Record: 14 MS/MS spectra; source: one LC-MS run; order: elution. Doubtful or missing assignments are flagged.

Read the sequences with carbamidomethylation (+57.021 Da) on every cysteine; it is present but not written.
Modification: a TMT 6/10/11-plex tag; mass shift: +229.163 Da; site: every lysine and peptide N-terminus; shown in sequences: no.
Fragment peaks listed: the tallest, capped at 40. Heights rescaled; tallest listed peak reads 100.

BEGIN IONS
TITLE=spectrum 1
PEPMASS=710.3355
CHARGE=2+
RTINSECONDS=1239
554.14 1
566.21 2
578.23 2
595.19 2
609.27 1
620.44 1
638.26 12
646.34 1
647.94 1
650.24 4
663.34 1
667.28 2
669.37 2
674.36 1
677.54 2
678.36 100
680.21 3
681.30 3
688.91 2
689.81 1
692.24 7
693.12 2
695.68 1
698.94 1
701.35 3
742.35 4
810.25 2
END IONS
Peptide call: YSM[Oxidation]DSLSSER
Chance of being right: 60%
Annotated peaks: y6 = 678.36, precursor-H2O 2+ = 701.35, b4 = 742.35

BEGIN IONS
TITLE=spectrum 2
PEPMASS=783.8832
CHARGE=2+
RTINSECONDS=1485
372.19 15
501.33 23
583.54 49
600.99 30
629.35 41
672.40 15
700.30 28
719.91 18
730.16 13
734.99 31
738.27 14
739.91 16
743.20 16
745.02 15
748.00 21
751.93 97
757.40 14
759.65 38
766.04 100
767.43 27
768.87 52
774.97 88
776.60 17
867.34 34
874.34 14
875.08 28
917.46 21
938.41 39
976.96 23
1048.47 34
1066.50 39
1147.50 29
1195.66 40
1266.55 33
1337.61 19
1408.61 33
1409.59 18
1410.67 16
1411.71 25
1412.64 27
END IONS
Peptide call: AAEQAGCMVSASR
Chance of being right: 99%
Formula: C59[13C]4H108N19[15N]O22S2 | Theoretical neutral mass: 1565.7493 Da | Explained intensity: 39% | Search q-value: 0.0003 | Protein match: Peroxisomal leader peptide-processing protease (TYSND1, Q2T9J0)
Annotated peaks: b2 = 372.19, b3 = 501.33, b4 = 629.35, a5 = 672.40, b5 = 700.30, b6 = 757.40, precursor-H2O 2+ = 774.97, y8 = 867.34, b7 = 917.46, y9 = 938.41, b8 = 1048.47, y10 = 1066.50, b9 = 1147.50, y11 = 1195.66, y12 = 1266.55

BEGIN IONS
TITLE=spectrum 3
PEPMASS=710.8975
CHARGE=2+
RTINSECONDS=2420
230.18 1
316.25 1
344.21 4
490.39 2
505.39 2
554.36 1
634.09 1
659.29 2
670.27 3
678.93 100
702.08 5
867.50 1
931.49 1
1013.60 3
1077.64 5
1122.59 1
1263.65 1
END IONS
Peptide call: NPLTM[Oxidation]ENK
Chance of being right: 90%
Formula: C55[13C]8H107N13[15N]2O19S | Theoretical neutral mass: 1419.7797 Da | Explained intensity: 15% | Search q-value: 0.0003 | Protein match: Zinc finger MYM-type protein 2 (ZMYM2, Q9UBW7)
Annotated peaks: a1 = 316.25, b1 = 344.21, y2 = 490.39, b3 = 554.36, precursor-H2O 2+ = 702.08, y5 = 867.50, b6 = 931.49, y7 = 1077.64

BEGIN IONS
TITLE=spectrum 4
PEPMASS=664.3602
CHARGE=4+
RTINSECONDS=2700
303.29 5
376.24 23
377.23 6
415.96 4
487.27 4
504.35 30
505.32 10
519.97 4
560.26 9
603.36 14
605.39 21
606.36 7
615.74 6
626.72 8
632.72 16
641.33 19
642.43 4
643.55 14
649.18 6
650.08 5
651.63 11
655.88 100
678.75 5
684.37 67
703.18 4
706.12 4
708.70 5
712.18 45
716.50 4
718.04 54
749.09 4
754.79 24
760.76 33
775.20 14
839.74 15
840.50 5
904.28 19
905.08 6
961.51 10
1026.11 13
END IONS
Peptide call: SEHLSVRPQTALEENETQK
Chance of being right: 99%
Formula: C107[13C]8H190N30[15N]2O39 | Theoretical neutral mass: 2653.4077 Da | Explained intensity: 57% | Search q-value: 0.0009 | Protein match: Small ribosomal subunit protein mS23 (MRPS23, Q9Y3D9)
Annotated peaks: y3 2+ = 303.29, y1 = 376.24, y1 M+1 = 377.23, y2-NH3 = 487.27, y2 = 504.35, y2 M+1 = 505.32, b7 2+ = 519.97, b13 3+ = 560.26, b14 3+ = 603.36, y3 = 605.39, y3 M+1 = 606.36, b9 2+ = 632.72, b15 3+ = 641.33, b16 3+ = 684.37, y4-H2O = 716.50, b17 3+ = 718.04, y11 2+ or b18 3+ = 760.76, b12 2+ = 775.20, b13 2+ = 839.74, b14 2+ = 904.28

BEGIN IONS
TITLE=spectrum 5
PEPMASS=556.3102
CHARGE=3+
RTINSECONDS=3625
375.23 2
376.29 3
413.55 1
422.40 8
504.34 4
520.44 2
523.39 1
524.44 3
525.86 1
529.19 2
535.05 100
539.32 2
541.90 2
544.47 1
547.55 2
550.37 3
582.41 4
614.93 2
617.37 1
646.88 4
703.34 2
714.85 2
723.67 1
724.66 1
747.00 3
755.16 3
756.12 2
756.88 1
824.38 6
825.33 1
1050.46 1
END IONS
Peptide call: FTRPLTM[Oxidation]AELSR
Chance of being right: 90%
Formula: C70[13C]4H124N19[15N]O21S | Theoretical neutral mass: 1665.9075 Da | Explained intensity: 10% | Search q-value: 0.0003 | Protein match: Protein KTI12 homolog (KTI12, Q96EK9)
Annotated peaks: y4 = 504.34, precursor-H2O 3+ = 550.37, b8 2+ = 582.41, b9 2+ = 646.88, b11 2+ = 747.00

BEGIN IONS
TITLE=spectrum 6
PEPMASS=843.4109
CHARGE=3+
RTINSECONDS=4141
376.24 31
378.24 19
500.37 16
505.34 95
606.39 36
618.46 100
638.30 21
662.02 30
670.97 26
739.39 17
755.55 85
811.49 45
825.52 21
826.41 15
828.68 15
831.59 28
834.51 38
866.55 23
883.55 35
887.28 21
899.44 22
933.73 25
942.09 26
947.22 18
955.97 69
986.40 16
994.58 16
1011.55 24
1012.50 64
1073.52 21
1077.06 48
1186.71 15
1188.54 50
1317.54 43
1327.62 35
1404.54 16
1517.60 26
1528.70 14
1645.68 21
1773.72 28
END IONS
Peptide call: CTFTCSSDESLQQHIEK
Chance of being right: 99%
Formula: C100[13C]8H172N26[15N]2O37S2 | Theoretical neutral mass: 2527.2089 Da | Explained intensity: 78% | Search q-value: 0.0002 | Protein match: Zinc finger protein 462 (ZNF462, Q96JM2)
Annotated peaks: y1 = 376.24, y4 2+ = 378.24, y2 = 505.34, y8 2+ = 606.39, y3 = 618.46, b3 = 638.30, y9-H2O 2+ = 662.02, y9 2+ = 670.97, b4 = 739.39, y4 = 755.55, y5-NH3 = 866.55, y5 = 883.55, b13 2+ or y13-NH3 2+ = 887.28, b5 = 899.44, b14-H2O 2+ = 947.22, b14 2+ = 955.97, b6 = 986.40, y6-NH3 = 994.58, y6 = 1011.55, b15 2+ = 1012.50, b7 = 1073.52, b16 2+ = 1077.06, b8 = 1188.54, b9 = 1317.54, b10 = 1404.54, b11 = 1517.60, b12 = 1645.68, b13 = 1773.72

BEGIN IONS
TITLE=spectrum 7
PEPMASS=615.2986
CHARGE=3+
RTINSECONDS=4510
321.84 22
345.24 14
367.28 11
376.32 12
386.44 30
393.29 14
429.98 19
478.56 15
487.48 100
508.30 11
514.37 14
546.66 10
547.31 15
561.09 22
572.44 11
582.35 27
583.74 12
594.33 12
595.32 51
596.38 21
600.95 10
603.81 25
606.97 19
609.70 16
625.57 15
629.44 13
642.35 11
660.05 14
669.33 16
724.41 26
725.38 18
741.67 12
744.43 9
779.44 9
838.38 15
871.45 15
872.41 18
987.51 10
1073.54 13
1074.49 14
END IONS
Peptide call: HFQESDFESYGIR
Chance of being right: 99%
Formula: C80[13C]4H119N20[15N]O26 | Theoretical neutral mass: 1842.8740 Da | Explained intensity: 55% | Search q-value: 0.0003 | Protein match: DNA transposase THAP9 (THAP9, Q9H5L6)
Annotated peaks: b3 2+ = 321.84, y3 = 345.24, b1 = 367.28, b4 2+ = 386.44, b5 2+ = 429.98, b6 2+ = 487.48, y4 = 508.30, b2 = 514.37, b7 2+ = 561.09, y5 = 595.32, y5 M+1 = 596.38, b8 2+ = 625.57, b3 = 642.35, b9-H2O 2+ = 660.05, y6 = 724.41, y7 = 871.45, y9 = 1073.54

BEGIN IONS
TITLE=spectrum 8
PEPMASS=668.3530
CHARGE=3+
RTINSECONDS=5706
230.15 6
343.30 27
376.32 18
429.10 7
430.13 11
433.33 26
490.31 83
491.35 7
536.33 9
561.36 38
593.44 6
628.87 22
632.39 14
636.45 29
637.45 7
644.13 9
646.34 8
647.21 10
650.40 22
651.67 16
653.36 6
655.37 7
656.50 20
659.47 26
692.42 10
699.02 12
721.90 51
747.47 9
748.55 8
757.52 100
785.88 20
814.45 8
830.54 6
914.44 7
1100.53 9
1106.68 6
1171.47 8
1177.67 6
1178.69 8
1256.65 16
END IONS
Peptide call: LPPSSQACDAWAGGK
Chance of being right: 99%
Formula: C82[13C]8H141N21[15N]2O26S | Theoretical neutral mass: 2002.0348 Da | Explained intensity: 61% | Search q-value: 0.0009 | Protein match: Diacylglycerol kinase theta (DGKQ, P52824)
Annotated peaks: b1 = 343.30, y1 = 376.32, y2 = 433.33, y3 = 490.31, y3 M+1 = 491.35, y4 = 561.36, b9 2+ = 593.44, b10 2+ = 628.87, y10 2+ = 647.21, b11 2+ = 721.90, y5 = 747.47, b12 2+ = 757.52, b13 2+ = 785.88, b14 2+ = 814.45, b10 = 1256.65

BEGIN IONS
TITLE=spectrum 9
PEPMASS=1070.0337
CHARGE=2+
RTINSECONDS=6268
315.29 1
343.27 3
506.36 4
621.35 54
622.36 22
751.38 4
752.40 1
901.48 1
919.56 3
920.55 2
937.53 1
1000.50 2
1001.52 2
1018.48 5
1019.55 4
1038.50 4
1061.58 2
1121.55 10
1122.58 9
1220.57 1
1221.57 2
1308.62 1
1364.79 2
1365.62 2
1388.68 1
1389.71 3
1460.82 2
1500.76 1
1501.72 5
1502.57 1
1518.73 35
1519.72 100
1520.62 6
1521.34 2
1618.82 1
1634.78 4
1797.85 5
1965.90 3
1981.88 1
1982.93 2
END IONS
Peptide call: IYDPGGSVPSGEASAAFER
Chance of being right: 90%
Formula: C91[13C]4H144N23[15N]O32 | Theoretical neutral mass: 2138.0483 Da | Explained intensity: 49% | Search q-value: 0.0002 | Protein match: TNFAIP3-interacting protein 1 (TNIP1, Q15025)
Annotated peaks: a1 = 315.29, b1 = 343.27, b2 = 506.36, b3 = 621.35, b3 M+1 = 622.36, y7 = 751.38, y7 M+1 = 752.40, b7-H2O = 901.48, b7 = 919.56, b8-H2O = 1000.50, b8 = 1018.48, y11 = 1121.55, b12 = 1388.68, y16-H2O = 1500.76, y16-NH3 = 1501.72, y16-NH3 M+1 = 1502.57, y16 = 1518.73

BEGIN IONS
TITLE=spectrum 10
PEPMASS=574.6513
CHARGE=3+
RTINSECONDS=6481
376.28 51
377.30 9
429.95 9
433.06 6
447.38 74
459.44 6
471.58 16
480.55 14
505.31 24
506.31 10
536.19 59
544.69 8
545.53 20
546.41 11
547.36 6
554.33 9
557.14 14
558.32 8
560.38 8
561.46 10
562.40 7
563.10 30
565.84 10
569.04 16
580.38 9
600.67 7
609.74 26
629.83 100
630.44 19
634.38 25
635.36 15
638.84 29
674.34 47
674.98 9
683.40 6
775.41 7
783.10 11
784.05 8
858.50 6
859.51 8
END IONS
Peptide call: LAFPEATEEEK
Chance of being right: 90%
Formula: C72[13C]8H126N14[15N]2O25 | Theoretical neutral mass: 1720.9289 Da | Explained intensity: 38% | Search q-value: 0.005 | Protein match: Carboxylesterase 3 (CES3, Q6UWW8)
Annotated peaks: y1 = 376.28, y1 M+1 = 377.30, b6 2+ = 429.95, y5 2+ = 433.06, y6-H2O 2+ = 459.44, b7 2+ = 480.55, y2 = 505.31, y2 M+1 = 506.31, b8-H2O 2+ = 536.19, b3 = 561.46, precursor-H2O 3+ = 569.04, b9 2+ = 609.74, a4 = 630.44, y3 = 634.38, b6 = 858.50

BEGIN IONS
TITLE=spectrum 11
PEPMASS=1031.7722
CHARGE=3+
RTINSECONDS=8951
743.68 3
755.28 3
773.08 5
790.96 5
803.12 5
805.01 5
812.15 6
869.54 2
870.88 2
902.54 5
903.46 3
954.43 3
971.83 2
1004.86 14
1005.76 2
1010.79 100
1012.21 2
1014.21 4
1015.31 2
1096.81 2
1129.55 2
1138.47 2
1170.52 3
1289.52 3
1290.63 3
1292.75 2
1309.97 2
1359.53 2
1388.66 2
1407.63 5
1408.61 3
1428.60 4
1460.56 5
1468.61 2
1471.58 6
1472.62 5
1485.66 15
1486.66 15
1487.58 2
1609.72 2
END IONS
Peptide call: M[Oxidation]VCCSAWSEDHPVCNLFTCGFDR
Chance of being right: 99%
Formula: C127[13C]4H194N35[15N]O41S5 | Theoretical neutral mass: 3092.2910 Da | Explained intensity: 24% | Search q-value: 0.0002 | Protein match: WD repeat-containing protein 37 (WDR37, Q9Y2I8)
Annotated peaks: y6 = 755.28, b11 2+ = 805.01, y14 2+ = 869.54, b6 = 954.43, y9 = 1129.55, y10 = 1289.52, y11 = 1388.66, y12-NH3 = 1468.61, b10 = 1471.58, b10 M+1 = 1472.62, y12 = 1485.66, y12 M+1 = 1486.66

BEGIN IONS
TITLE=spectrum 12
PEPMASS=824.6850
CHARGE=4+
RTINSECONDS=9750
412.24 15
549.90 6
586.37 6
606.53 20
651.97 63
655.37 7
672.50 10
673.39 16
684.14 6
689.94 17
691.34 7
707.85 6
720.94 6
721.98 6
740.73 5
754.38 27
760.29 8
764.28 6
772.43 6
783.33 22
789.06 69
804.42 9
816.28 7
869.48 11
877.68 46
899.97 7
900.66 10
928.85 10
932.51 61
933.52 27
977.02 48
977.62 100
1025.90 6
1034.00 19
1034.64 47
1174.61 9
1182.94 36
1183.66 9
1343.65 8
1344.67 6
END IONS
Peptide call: VEGASMQPSLNPGGSQSSDVVLLNHWK
Chance of being right: 90%
Formula: C138[13C]8H233N37[15N]2O45S | Theoretical neutral mass: 3294.7073 Da | Explained intensity: 53% | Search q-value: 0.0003 | Protein match: Mitochondrial inner membrane protease subunit 2 (IMMP2L, Q96T52)
Annotated peaks: b4 = 586.37, y16 3+ = 651.97, b5-H2O = 655.37, b11 2+ = 672.50, b5 = 673.39, y17 3+ = 689.94, y11 2+ = 764.28, y20 3+ = 789.06, b6 = 804.42, y14 2+ = 899.97, y15 2+ or b17 2+ = 928.85, b7 = 932.51, b7 M+1 = 933.52, y16 2+ = 977.02, y17 2+ = 1034.00, y20 2+ = 1182.94, b11 = 1343.65, b11 M+1 = 1344.67

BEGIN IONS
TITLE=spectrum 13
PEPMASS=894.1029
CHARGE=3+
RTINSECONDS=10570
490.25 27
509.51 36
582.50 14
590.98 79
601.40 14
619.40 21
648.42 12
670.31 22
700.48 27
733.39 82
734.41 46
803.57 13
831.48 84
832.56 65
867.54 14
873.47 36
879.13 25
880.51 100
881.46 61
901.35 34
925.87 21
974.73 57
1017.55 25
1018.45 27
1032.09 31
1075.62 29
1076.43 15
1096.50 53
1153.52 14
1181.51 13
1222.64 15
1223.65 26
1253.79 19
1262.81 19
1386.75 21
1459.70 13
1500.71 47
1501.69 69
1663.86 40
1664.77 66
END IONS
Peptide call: LENNMPFFYDYHFNENK
Chance of being right: 99%
Formula: C119[13C]8H176N26[15N]2O34S | Theoretical neutral mass: 2679.2834 Da | Explained intensity: 62% | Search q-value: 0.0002 | Protein match: Probable E3 ubiquitin-protein ligase HECTD4 (HECTD4, Q9Y4D8)
Annotated peaks: y2 = 490.25, y6 2+ = 509.51, y7 2+ = 590.98, y3-H2O = 601.40, y3 = 619.40, y8 2+ = 648.42, b4 = 700.48, y4 = 733.39, y4 M+1 = 734.41, y10 2+ = 803.57, b5 = 831.48, y5 = 880.51, y5 M+1 = 881.46, b12 2+ = 901.35, y12 2+ = 925.87, b13 2+ = 974.73, y6 = 1017.55, b7 = 1075.62, b7 M+1 = 1076.43, b8 = 1222.64, b10 = 1500.71, b11 = 1663.86

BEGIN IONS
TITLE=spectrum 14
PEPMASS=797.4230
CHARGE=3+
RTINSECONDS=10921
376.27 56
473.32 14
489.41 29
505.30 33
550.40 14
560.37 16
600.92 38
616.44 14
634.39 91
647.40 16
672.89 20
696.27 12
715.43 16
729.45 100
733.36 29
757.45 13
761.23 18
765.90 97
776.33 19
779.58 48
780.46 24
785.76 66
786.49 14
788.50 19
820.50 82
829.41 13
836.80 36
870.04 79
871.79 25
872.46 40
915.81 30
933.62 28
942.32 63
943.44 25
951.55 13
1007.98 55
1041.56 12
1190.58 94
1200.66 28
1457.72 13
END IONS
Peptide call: ITDDGADCLPGLLSVEEK
Chance of being right: 90%
Formula: C97[13C]8H174N22[15N]2O36S | Theoretical neutral mass: 2389.2452 Da | Explained intensity: 59% | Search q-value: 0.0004 | Protein match: tRNA:m(4)X modification enzyme TRM13 homolog (TRMT13, Q9NUP7)
Annotated peaks: y1 = 376.27, y2 = 505.30, y9 2+ = 600.92, y3-H2O = 616.44, y3 = 634.39, b11 2+ = 672.89, y4-H2O = 715.43, b12 2+ = 729.45, y4 = 733.36, b13 2+ = 785.76, y5 = 820.50, b14 2+ = 829.41, b15-H2O 2+ = 870.04, y6 = 933.62, b17 2+ = 1007.98, b9 = 1190.58, y9 = 1200.66, b12 = 1457.72

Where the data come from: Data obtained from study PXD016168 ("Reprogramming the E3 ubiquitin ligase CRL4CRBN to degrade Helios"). The material is from Homo sapiens. Experimental condition: run type: fraction series; strain: Jurkat; material: cells; health: T-cell acute lymphoblastic leukemia cell line; time: 4 hours; tmt channels: vehicle (DMSO) x3, ALV1 1 µM, ALV2 1 µM; fraction: 7. Protein digestion was performed with trypsin. How were the spectra acquired? On Orbitrap Fusion Lumos, using CID. Fragments were measured at unit resolution, so match them within 0.5 m/z.